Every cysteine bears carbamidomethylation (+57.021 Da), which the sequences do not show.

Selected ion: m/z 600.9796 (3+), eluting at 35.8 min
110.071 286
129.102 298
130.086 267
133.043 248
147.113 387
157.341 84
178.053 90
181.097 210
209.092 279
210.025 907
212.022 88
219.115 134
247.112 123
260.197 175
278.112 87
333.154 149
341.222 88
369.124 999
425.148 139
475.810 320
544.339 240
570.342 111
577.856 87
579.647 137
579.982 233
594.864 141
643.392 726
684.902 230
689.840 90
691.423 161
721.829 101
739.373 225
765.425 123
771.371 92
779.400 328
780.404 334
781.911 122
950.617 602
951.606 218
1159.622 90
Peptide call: [Gln->pyro-Glu]-QPCM[Oxidation]PTHPQRPLVLK (99%)
Modifications: cyclisation to pyroglutamate on the N-terminus and oxidation on M4; Chemical formula: C79H129N23O21S2; Calculated monoisotopic mass: 1799.9175 Da; Intensity explained: 59%; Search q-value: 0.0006; Neutral mass: 1799.917 Da
Interpreted peaks:
110.071 286 imm(H)
129.102 298 y1-18
130.086 267 y1-17
133.043 248 imm(C(cam))
147.113 387 y1
157.341 84 ?
178.053 90 ?
181.097 210 a2
209.092 279 b2
210.025 907 ?
212.022 88 ?
219.115 134 ?
247.112 123 ?
260.197 175 y2
278.112 87 ?
333.154 149 ?
341.222 88 ?
369.124 999 b3
425.148 139 ?
475.810 320 y8^2
544.339 240 y9^2
570.342 111 ?
577.856 87 ?
579.647 137 precursor-64^3
579.982 233 precursor-64^3 M+1
594.864 141 y10^2
643.392 726 y11^2
684.902 230 ?
689.840 90 ?
691.423 161 int(PQRPLV)
721.829 101 ?
739.373 225 ?
765.425 123 ?
771.371 92 b13^2
779.400 328 ?
780.404 334 ?
781.911 122 ?
950.617 602 y8
951.606 218 ?
1159.622 90 ?

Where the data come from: Protein digestion was performed with trypsin. The instrument was Q Exactive, and the fragmentation method was HCD.